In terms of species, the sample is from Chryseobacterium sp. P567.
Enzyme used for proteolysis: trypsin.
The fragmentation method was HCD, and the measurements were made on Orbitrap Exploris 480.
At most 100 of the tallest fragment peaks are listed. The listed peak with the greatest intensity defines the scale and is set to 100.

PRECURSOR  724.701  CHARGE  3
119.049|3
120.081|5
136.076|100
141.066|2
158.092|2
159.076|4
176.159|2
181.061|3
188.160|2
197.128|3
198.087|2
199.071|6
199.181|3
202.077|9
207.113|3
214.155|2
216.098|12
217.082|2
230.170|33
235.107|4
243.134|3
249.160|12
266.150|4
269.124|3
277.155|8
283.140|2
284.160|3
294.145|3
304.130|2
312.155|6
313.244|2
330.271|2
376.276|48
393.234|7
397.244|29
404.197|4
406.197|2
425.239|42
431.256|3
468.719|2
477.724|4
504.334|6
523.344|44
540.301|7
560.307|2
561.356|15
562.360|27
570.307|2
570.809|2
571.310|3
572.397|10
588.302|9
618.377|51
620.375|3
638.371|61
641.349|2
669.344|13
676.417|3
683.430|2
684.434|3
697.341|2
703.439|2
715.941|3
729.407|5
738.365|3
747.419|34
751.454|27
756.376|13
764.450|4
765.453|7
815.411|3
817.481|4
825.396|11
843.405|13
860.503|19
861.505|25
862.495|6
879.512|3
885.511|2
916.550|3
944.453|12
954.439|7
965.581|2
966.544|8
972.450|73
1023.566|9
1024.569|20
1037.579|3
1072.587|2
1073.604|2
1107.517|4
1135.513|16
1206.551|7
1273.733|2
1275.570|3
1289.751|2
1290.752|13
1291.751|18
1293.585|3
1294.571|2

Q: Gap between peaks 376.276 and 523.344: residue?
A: It works out to 147.068, which fits phenylalanine (F) (residue mass 147.068).

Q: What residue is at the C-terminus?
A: Lysine (K)

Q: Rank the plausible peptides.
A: (tmt)-YFESSEYASQIDFK(tmt) (confidence 99%)

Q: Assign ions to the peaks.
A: 376.276 = y1 +K(tmt); 523.344 = y2 +F; 638.371 = y3 +D; 751.454 = y4 +I; 879.512 = y5 +Q; 966.544 = y6 +S; 1037.579 = y7 +A; 393.234 = b1 +(tmt)-Y; 540.301 = b2 +F; 669.344 = b3 +E; 756.376 = b4 +S; 843.405 = b5 +S; 972.450 = b6 +E; 1135.513 = b7 +Y; 1206.551 = b8 +A; 1293.585 = b9 +S; 861.505 = y5-H2O; 431.256 = y5-H2O++; 738.365 = b4-H2O; 825.396 = b5-H2O; 954.439 = b6-H2O; 1275.570 = b9-H2O; 641.349 = a3; 815.411 = a5; 944.453 = a6; 1107.517 = a7; 141.066 = int AS-H2O; 159.076 = int AS; 198.087 = int SQ-H2O; 199.071 = int ES-H2O; 207.113 = int YA-CO; 216.098 = int SQ; 217.082 = int ES; 235.107 = int YA; 120.081 = Imm-F; 136.076 = Imm-Y; 230.170 = intact tag

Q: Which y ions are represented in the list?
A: y1, y2, y3, y4, y5, y6 and y7.

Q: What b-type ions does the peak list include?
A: b1, b2, b3, b4, b5, b6, b7, b8 and b9.

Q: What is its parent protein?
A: O-methyltransferase (EU348_01865, A0A411DHW4, Chryseobacterium indologenes), residues 104 to 117.